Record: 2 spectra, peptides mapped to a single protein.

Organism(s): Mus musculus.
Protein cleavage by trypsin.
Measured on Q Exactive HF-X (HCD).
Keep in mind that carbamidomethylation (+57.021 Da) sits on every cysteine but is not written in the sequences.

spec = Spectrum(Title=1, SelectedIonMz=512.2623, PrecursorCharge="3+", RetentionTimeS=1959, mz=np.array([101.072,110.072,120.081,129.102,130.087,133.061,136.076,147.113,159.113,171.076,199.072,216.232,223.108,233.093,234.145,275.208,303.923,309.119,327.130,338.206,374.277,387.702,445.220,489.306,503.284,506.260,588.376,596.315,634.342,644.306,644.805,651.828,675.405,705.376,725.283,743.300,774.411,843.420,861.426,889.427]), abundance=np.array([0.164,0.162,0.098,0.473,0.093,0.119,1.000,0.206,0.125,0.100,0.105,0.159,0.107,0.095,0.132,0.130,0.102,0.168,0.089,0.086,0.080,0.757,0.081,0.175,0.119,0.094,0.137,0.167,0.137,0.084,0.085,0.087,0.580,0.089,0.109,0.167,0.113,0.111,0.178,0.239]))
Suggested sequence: QSQGESGSVSVDVKK
Estimated confidence: 99%
Fragment assignments: 675.405 [y6], 129.102 [y1-H2O], 147.113 [y1], 489.306 [y4], 596.315 [y12++], 743.300 [b8-H2O], 101.072 [a1], 588.376 [y5], 275.208 [y2], 503.284 [y10++], 199.072 [b2-NH3], 506.260 [parent-H2O+++], 130.087 [y1-NH3], 327.130 [b3-NH3], 651.828 [y13-NH3++], 338.206 [y6++], 374.277 [y3]

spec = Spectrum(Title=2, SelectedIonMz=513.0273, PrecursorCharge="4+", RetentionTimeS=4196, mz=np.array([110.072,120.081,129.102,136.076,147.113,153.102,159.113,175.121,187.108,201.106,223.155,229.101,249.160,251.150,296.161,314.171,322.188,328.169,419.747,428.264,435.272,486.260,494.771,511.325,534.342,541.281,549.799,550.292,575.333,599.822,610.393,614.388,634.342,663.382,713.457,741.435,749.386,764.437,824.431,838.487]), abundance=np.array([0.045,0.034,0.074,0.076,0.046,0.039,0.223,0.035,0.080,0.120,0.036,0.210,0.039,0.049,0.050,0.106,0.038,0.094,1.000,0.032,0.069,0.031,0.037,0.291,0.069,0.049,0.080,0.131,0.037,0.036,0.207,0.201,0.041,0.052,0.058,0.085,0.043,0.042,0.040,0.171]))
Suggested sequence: HITLGPHQSQVSTEVIFR
Estimated confidence: 99%
Fragment assignments: 550.292 [b10++], 435.272 [y3], 534.342 [y4], 663.382 [y5], 251.150 [b2], 541.281 [b10-H2O++], 110.072 [immonium H], 749.386 [b14-H2O++], 764.437 [y6], 634.342 [b12-H2O++], 322.188 [y2], 599.822 [b11++], 223.155 [a2], 175.121 [y1], 120.081 [immonium F], 486.260 [b9++]

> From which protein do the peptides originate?
Synemin (Synm, Q70IV5).